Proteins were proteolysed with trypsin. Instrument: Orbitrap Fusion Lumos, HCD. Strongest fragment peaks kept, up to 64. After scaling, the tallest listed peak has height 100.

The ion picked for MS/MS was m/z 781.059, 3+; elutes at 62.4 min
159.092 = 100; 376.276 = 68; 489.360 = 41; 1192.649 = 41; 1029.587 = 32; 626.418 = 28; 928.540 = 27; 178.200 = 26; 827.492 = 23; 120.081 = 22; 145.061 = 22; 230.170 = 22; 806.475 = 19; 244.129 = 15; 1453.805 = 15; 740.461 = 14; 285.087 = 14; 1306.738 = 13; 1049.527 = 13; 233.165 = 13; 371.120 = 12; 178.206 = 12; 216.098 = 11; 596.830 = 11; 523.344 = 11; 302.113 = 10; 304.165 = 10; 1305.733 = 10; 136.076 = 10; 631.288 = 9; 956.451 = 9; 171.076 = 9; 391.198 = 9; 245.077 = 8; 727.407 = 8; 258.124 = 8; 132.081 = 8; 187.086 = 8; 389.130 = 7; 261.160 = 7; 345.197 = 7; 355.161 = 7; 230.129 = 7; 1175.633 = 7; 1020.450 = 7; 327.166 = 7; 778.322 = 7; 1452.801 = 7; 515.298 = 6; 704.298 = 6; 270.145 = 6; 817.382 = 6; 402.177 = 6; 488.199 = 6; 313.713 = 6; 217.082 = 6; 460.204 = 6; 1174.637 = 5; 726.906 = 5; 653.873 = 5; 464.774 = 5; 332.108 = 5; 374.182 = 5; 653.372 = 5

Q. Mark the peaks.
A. 376.28 -> y1, 489.36 -> y2, 626.42 -> y3, 313.71 -> y3^2, 740.46 -> y4, 827.49 -> y5, 928.54 -> y6, 464.77 -> y6^2, 1029.59 -> y7, 515.30 -> y7^2, 1192.65 -> y8, 596.83 -> y8^2, 1305.73 -> y9, 653.37 -> y9^2, 1452.80 -> y10, 726.91 -> y10^2, 145.06 -> b2, 216.10 -> b3, 402.18 -> b4, 1174.64 -> y8-H2O, 1175.63 -> y8-NH3, 374.18 -> a4, 217.08 -> internal ES, 230.13 -> internal AW-CO, 233.17 -> internal FI-CO, 244.13 -> internal SGV, 245.08 -> internal DE, 258.12 -> internal AW, 261.16 -> internal FI, 302.11 -> internal WD, 304.17 -> internal GVF, 332.11 -> internal DES, 389.13 -> internal DESG, 391.20 -> internal SGVF, 120.08 -> F immonium, 136.08 -> Y immonium, 159.09 -> W immonium, 230.17 -> cleaved tag, 653.87 -> y9^2 iso1, 727.41 -> y10^2 iso1, 1306.74 -> y9 iso1

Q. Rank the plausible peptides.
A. SGAWDESGVFIYTTSNHIK[+229.1629]
Probability correct: 99%

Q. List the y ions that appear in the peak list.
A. y1, y2, y3, y4, y5, y6, y7, y8, y9 and y10.

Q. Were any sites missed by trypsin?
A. The peptide contains none.

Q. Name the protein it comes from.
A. Coatomer subunit alpha (Copa, Q8CIE6), residues 532 to 550.